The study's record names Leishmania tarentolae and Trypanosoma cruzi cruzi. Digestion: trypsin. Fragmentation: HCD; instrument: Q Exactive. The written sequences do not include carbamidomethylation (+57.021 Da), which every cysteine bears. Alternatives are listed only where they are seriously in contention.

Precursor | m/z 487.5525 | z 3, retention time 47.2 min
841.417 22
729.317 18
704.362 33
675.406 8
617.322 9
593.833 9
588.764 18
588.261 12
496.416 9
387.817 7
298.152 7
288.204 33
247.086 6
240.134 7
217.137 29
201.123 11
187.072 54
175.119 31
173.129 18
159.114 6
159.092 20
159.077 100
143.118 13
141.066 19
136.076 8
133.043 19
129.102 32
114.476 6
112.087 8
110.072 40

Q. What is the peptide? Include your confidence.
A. {"DAVSSCHSAEELR": 0.99}

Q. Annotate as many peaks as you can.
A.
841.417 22 y7
729.317 18 none
704.362 33 y6
675.406 8 none
617.322 9 y5
593.833 9 none
588.764 18 none
588.261 12 y10^2+
496.416 9 none
387.817 7 none
298.152 7 none
288.204 33 y2
247.086 6 none
240.134 7 none
217.137 29 none
201.123 11 none
187.072 54 b2
175.119 31 y1
173.129 18 none
159.114 6 none
159.092 20 none
159.077 100 a2
143.118 13 none
141.066 19 none
136.076 8 none
133.043 19 C(cam) immonium
129.102 32 none
114.476 6 none
112.087 8 R-NH3 immonium
110.072 40 H immonium

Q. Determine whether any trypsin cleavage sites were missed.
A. No missed sites.

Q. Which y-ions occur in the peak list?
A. y1, y2, y5, y6, y7 and y10.

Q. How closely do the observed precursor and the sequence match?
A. Theoretical m/z 487.5527; mass error -0.3 ppm.

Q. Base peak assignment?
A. m/z 159.077 is assigned as a2, that is, the first 2 residues (DA), charge 1+, minus CO.